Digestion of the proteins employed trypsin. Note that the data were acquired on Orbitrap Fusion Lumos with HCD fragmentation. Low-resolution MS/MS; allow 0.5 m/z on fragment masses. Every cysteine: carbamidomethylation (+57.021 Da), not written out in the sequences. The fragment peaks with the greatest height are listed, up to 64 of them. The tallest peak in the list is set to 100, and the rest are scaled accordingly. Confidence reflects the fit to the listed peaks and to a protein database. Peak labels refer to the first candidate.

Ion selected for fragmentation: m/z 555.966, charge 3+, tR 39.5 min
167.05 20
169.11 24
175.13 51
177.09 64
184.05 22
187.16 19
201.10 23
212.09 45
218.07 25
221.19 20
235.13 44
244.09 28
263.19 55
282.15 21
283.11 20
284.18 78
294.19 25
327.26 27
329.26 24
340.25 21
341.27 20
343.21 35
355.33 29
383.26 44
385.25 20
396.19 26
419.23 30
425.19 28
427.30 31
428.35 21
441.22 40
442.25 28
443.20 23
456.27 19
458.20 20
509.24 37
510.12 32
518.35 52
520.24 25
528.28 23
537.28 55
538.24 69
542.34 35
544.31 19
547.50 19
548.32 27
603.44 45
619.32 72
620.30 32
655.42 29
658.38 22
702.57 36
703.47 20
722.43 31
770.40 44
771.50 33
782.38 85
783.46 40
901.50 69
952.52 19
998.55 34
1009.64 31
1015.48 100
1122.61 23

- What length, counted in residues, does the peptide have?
  A total of 15 residues.

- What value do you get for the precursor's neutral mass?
  The calculation (m/z − 1.00728) × 3 returns 1664.876 Da.

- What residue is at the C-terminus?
  Arginine, i.e. R.

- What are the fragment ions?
  * 175.13 = y1
* 235.13 = a2
* 263.19 = b2
* 329.26 = b6²⁺
* 419.23 = y3
* 518.35 = y4
* 544.31 = b5
* 619.32 = y5
* 620.30 = y5 iso1
* 702.57 = y13²⁺
* 782.38 = y6
* 783.46 = y6 iso1
* 952.52 = y8
* 1009.64 = y9
* 1122.61 = y10

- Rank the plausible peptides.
  VYIPALGGIYTVEDR [0.99]

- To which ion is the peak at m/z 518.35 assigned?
  The m/z 518.35 peak is y4, meaning the last 4 residues (VEDR), charge 1+.